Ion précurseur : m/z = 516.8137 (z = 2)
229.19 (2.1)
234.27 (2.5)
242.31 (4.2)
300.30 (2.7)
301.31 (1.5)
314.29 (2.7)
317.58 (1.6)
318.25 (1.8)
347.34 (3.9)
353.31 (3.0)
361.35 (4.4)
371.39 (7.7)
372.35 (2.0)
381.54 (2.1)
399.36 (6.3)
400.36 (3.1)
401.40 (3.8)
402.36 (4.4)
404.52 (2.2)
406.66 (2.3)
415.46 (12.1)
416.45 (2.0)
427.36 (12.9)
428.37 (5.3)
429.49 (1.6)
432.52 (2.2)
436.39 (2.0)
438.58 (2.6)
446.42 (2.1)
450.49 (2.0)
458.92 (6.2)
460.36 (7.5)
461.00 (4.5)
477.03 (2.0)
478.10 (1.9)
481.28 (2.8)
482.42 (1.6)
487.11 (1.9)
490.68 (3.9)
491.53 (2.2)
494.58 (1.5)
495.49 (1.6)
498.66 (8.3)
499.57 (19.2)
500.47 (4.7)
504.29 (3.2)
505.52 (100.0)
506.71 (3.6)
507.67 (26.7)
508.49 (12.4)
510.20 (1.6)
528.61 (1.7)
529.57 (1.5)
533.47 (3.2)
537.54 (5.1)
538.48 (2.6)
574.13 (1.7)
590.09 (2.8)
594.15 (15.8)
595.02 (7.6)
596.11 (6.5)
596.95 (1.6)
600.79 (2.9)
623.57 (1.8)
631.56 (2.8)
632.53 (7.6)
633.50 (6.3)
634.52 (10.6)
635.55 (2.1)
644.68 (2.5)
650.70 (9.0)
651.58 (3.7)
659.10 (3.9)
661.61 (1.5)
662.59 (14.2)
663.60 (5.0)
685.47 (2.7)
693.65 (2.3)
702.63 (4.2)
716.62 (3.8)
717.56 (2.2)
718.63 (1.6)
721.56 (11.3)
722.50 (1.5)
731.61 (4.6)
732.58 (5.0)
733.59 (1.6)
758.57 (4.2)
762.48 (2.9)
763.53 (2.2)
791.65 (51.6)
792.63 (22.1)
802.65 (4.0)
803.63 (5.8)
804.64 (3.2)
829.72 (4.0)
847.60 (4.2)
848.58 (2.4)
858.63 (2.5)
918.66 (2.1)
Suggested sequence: LKEFIQVR (95%)
PTMs: none | Molecular formula: C48H81N13O12 | Share of listed intensity explained: 20% | Bonds covered: 4 of 7
Fragment ions:
- 242.31: b2
- 353.31: b3-H2O
- 371.39: b3
- 372.35: b3 isotope
- 402.36: y3
- 631.56: b5
- 662.59: y5
- 663.60: y5 isotope
- 791.65: y6
- 792.63: y6 isotope
- 858.63: b7

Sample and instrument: The sample derives from Selaginella moellendorffii. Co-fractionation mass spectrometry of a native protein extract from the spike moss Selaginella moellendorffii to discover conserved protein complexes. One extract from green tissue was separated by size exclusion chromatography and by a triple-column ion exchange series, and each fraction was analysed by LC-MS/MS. Sample conditions: run type: fraction series; material: green tissue; extract: native protein extract, size exclusion chromatography; fraction: SEC fraction 23. enzyme=trypsin. MS instrument: Orbitrap Fusion Lumos. The fragment scans are low resolution (about ±0.5 m/z).